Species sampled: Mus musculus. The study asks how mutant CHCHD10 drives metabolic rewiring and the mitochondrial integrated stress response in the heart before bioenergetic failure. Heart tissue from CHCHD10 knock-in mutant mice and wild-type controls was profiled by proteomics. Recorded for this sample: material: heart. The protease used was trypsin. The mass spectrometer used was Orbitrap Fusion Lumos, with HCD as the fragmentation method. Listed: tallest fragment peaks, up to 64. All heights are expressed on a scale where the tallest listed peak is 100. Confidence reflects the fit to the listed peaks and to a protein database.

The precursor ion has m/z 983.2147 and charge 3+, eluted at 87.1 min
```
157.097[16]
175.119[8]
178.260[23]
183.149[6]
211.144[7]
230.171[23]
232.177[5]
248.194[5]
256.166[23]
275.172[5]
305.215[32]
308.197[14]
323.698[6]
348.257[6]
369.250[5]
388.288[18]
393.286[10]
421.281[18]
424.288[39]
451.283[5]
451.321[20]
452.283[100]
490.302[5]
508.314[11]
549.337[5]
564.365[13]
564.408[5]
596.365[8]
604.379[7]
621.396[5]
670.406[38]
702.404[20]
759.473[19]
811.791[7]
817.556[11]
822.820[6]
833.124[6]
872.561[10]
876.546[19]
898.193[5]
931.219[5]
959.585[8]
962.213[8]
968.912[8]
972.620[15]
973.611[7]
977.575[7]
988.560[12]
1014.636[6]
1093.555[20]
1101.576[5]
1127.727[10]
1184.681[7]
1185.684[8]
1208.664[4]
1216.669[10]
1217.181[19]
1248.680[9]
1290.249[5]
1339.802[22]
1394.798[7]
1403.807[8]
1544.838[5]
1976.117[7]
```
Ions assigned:
b1: 452.283
a1: 424.288
y9-CH4SO^2+: 670.406
tag ion: 305.215
y9-CH4SO: 1339.802
y9^2+: 702.404
b4: 759.473
int(PPLI): 421.281
int(PPL): 308.197
y7-CH4SO^2+: 564.365
int(PPLIS): 508.314
y4: 817.556
b5: 872.561
y7-CH4SO: 1127.727
y19^2+: 1248.680
b6: 959.585
y1: 175.119
y9: 1403.807
y7^2+: 596.365
y6-CH4SO: 1014.636
b2: 549.337
int(PPLISI): 621.396
b11: 1544.838
Candidate: [TMTpro]-FPPLISINENDPDLM[Oxidation]NPIK[TMTpro]R
Confidence: strong, 90%
Formula: C120[13C]14H217N29[15N]4O38S; Calculated monoisotopic mass: 2946.6134 Da; Intensity explained: 51%; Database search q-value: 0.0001; Observed mass: 2946.622 Da